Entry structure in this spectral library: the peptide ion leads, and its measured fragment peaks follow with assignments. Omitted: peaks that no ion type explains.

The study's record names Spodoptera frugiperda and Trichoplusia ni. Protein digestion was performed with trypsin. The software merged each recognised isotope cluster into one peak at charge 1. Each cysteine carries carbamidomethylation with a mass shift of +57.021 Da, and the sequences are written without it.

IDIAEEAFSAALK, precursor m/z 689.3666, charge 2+
120.0810	21	immonium F
129.1024	14	y1-18
130.0865	10	y1-17
147.1129	24	y1
157.1337	25	IA-28 internal
173.0923	7	AE-28 internal
185.1286	25	IA internal
201.0871	32	AE internal
201.1234	56	a2
229.1184	100	b2
230.1153	14	SAA internal
235.1078	5	FS internal
259.0923	7	EE internal
260.1971	20	y2
288.1356	6	AFS-18 internal
300.1548	22	DIA internal
306.1447	6	AFS internal
312.1186	6	AEE-18 internal
314.1713	8	IAE internal
314.2068	8	a3
330.1288	22	AEE internal
331.2338	27	y3
342.2016	36	b3
377.1822	9	AFSA internal
401.1655	12	AEEA internal
402.2711	21	y4
413.2385	6	b4
429.1996	16	DIAE internal
489.3047	33	y5
636.3717	31	y6
707.4095	37	y7
818.4415	4	y8-18
836.4510	40	y8
947.4809	10	y9-18
965.4938	52	y9
1018.5222	4	y10-18
1036.5312	70	y10
1149.6150	12	y11
1264.6414	14	y12
Probability correct: 99%

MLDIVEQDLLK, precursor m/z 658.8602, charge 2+
129.1025	18	y1-18
130.0866	10	y1-17
147.1129	22	y1
185.1648	7	IV-28 internal
201.1237	28	LD-28 internal
213.1590	4	IV internal
217.1371	100	a2
229.1185	21	LD internal
244.0934	6	QD internal
245.1319	21	b2
260.1971	8	y2
342.2019	9	LDI internal
355.1240	9	EQD-18 internal
357.1769	8	VEQ internal
360.1583	45	b3
373.1360	8	EQD internal
373.2802	9	y3
457.2276	7	DIVE internal
472.2030	9	VEQD internal
486.2206	3	EQDL internal
488.3100	9	y4
616.3657	11	y5
727.3962	4	y6-18
745.4103	18	y6
844.4785	28	y7
957.5604	8	y8
1072.5902	26	y9
Probability correct: 99%

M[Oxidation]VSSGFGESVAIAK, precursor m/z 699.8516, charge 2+
120.0811	10	immonium F
129.1025	11	y1-18
130.0865	7	y1-17
147.1129	15	y1
183.1130	10	b2-64
187.0716	3	GE internal
200.1394	3	y2-18
218.1501	17	y2
219.1163	100	a2
247.1111	30	b2
258.1447	3	SVA internal
270.1450	8	b3-64
316.1318	3	b3-18
331.2337	7	y3
334.1423	12	b3
402.2712	15	y4
478.1920	3	b5
501.3397	3	y5
588.3713	5	y6
774.4359	10	y8
921.5060	3	y9
978.5267	6	y10
1065.5585	7	y11
1152.5894	13	y12
Probability correct: 99%

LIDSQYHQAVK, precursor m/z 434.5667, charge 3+
110.0716	67	immonium H
129.1024	64	y1-18
130.0864	52	y1-17
136.0759	10	immonium Y
147.1128	62	y1
159.1129	56	y3^2
199.1806	100	a2
227.1754	9	b2
246.1812	10	y2
317.2181	13	y3
428.7215	11	y7-17^2
436.2302	13	HQAV internal
445.2777	19	y4
500.2247	10	YHQA internal
582.3370	32	y5
745.3993	36	y6
960.4891	20	y8
1075.5175	22	y9
Probability correct: 99%

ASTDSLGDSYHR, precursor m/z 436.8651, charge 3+
110.0716	35	immonium H
131.0816	29	a2
136.0757	43	immonium Y
158.0921	6	y1-17
159.0765	23	b2
175.1190	72	y1
286.1035	15	STD-18 internal
304.1138	11	STD internal
312.1782	21	y2
475.2415	11	y3
562.2734	56	y4
677.2998	16	y5
716.3079	7	y6-18
734.3207	100	y6
847.4040	7	y7
934.4352	14	y8
1049.4672	5	y9
Probability correct: 99%